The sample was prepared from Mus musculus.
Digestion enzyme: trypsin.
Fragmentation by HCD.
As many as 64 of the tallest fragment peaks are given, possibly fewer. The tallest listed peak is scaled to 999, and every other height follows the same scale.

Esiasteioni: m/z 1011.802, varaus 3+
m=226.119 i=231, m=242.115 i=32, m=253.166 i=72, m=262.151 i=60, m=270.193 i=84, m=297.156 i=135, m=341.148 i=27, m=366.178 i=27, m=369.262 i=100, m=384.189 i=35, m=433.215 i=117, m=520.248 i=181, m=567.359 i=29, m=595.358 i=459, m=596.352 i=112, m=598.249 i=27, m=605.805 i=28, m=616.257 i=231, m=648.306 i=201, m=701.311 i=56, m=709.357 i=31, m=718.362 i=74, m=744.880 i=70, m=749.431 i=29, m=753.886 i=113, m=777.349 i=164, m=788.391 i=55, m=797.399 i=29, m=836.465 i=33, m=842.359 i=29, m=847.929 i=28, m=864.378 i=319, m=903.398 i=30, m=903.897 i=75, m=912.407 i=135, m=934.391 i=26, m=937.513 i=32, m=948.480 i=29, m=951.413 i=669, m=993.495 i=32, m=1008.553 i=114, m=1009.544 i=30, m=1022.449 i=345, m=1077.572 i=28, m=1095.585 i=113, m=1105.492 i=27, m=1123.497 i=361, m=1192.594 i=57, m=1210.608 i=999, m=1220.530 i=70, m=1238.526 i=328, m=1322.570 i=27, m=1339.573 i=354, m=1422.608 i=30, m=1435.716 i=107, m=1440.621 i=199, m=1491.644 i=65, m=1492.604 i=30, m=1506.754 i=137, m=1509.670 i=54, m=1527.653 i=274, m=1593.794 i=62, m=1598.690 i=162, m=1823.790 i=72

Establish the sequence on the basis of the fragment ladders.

The precursor has m/z 1011.802 and charge 3+, which gives a neutral mass of 3032.384 Da.

Series: y; read from: C-terminus; start: water plus a proton (19.018):
y2 262.151: +243.133 = possibly D + K, or R + S
y4 433.215: +171.064 = possibly G + N
y5 520.248: +87.033 = S
y6 648.306: +128.058 = Q
y7 777.349: +129.043 = E
y8 864.378: +87.029 = S
y9 951.413: +87.035 = S
y10 1022.449: +71.036 = A
y11 1123.497: +101.048 = T
y12 1238.526: +115.029 = D
y13 1339.573: +101.047 = T
y14 1440.621: +101.048 = T
y15 1527.653: +87.032 = S
y16 1598.690: +71.037 = A
y18 1823.790: +225.100 = possibly P + Q
Spacing between the final y ion and MH+: 1209.60 = a gap (residues unknown)

The b series goes from the N-terminus, and its starting value is a proton (1.007):
b2 270.193: +269.186 = possibly L/I + R
b3 369.262: +99.069 = V
b5 595.358: +226.096 = possibly E + P
b7 749.431: +154.073 = possibly G + P
b8 836.465: +87.034 = S
b9 937.513: +101.048 = T
b10 1008.553: +71.040 = A
b11 1095.585: +87.032 = S
b12 1210.608: +115.023 = D
b14 1435.716: +225.108 = possibly P + Q
b15 1506.754: +71.038 = A
b16 1593.794: +87.040 = S

The steps fix [gap 269.186]V[gap 226.096][gap 154.073]STASD[gap 225.108]ASTTDTASSEQS[gap 171.064][gap 243.133], where a mass stands for residues that they leave open.

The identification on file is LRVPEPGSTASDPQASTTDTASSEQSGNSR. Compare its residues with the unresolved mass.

- LR: calculated 269.185, observed 269.186
- PE: calculated 226.095, observed 226.096
- PG: calculated 154.074, observed 154.073
- PQ: calculated 225.111, observed 225.108
- GN: calculated 171.064, observed 171.064
- SR: calculated 243.133, observed 243.133
Its calculated mass is 3032.392 Da, and the precursor gives 3032.384.

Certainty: firm, 99%
Annotated peaks: 226.119: internal-PQ; 242.115: internal-PGS; 253.166: b2-NH3; 262.151: y2; 270.193: b2; 297.156: internal-PQA; 341.148: internal-DPQ; 369.262: b3; 384.189: internal-PQAS; 433.215: y4; 520.248: y5; 567.359: a5; 595.358: b5; 605.805: b12(2+); 648.306: y6; 709.357: b14-H2O(2+); 718.362: b14(2+); 744.880: b15-H2O(2+); 749.431: b7; 753.886: b15(2+); 777.349: y7; 788.391: b16-H2O(2+); 797.399: b16(2+); 836.465: b8; 847.929: b17(2+); 864.378: y8; 903.398: y18-H2O(2+); 903.897: y18-NH3(2+); 912.407: y18(2+); 934.391: y9-NH3; 937.513: b9; 951.413: y9; 1008.553: b10; 1022.449: y10; 1077.572: b11-H2O; 1095.585: b11; 1105.492: y11-H2O; 1123.497: y11; 1192.594: b12-H2O; 1210.608: b12; 1238.526: y12; 1339.573: y13; 1422.608: y14-H2O; 1435.716: b14; 1440.621: y14; 1506.754: b15; 1527.653: y15; 1593.794: b16; 1598.690: y16; 1823.790: y18